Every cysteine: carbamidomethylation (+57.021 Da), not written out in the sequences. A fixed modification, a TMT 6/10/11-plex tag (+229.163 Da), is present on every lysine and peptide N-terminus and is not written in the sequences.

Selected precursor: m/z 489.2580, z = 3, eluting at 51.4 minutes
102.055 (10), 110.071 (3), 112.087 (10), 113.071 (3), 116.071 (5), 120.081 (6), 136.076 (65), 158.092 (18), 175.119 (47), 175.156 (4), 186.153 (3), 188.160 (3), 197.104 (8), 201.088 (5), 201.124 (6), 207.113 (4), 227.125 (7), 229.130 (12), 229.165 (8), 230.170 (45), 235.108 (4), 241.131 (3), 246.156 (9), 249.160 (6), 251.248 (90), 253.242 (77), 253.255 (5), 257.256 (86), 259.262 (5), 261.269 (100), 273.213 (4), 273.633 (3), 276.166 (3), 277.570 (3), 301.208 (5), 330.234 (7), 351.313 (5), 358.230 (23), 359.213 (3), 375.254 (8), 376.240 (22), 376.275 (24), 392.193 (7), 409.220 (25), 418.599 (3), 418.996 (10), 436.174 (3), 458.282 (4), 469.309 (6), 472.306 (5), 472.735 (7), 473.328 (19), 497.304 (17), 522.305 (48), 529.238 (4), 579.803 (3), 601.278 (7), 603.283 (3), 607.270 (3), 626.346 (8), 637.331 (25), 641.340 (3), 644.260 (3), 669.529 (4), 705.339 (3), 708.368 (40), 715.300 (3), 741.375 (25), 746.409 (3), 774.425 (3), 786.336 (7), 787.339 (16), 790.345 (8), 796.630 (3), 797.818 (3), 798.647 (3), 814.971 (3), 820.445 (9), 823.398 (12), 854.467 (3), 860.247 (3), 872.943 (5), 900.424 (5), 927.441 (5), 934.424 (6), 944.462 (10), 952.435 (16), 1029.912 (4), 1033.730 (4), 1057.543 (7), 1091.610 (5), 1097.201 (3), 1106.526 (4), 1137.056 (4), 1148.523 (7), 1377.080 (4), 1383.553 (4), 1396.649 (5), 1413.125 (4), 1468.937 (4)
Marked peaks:
| m/z | ion |
|---|---|
| 102.055 | imm E |
| 112.087 | imm R-NH3 |
| 136.076 | imm Y |
| 158.092 | y1-NH3 |
| 175.119 | y1 |
| 229.130 | y2-NH3 |
| 230.170 | cleaved tag |
| 246.156 | y2 |
| 273.213 | a1 |
| 301.208 | b1 |
| 330.234 | a2 |
| 358.230 | b2 |
| 392.193 | y3-NH3 |
| 409.220 | y3 |
| 472.735 | b7^2 |
| 497.304 | b3-NH3 |
| 522.305 | y4 |
| 626.346 | b4-NH3 |
| 637.331 | y5 |
| 708.368 | y6 |
| 741.375 | b5-NH3 |
| 823.398 | y7 |
| 927.441 | b7-NH3 |
| 934.424 | y8-H2O |
| 944.462 | b7 |
| 952.435 | y8 |
| 1057.543 | b8 |
| 1148.523 | y10-NH3 |
Best hit: AGREDADLYAR (prob. 99%)
PTMs: only the fixed ones
Calculated mass: 1464.7524 Da
Precursor error: -0.2 ppm
Share of listed intensity explained: 42%
Bonds covered: 10 of 10
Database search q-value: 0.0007
Protein: Putative 2'-deoxynucleoside 5'-phosphate N-hydrolase 1 (MGAL_10B089479, A0A8B6DCS2)
Stretches of unproven order: none

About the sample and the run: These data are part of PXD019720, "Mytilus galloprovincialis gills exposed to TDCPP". The sample under study is from Mytilus galloprovincialis. Conditions of this sample: run type: fraction series; material: gills; mixed conditions: control, solvent control (acetone) and TDCPP 10 µg/L at 7 and 28 days; extract: high pH reversed-phase peptide fraction; fraction: fraction 1. Proteins were subjected to digestion with trypsin. Source instrument: LTQ Orbitrap Elite.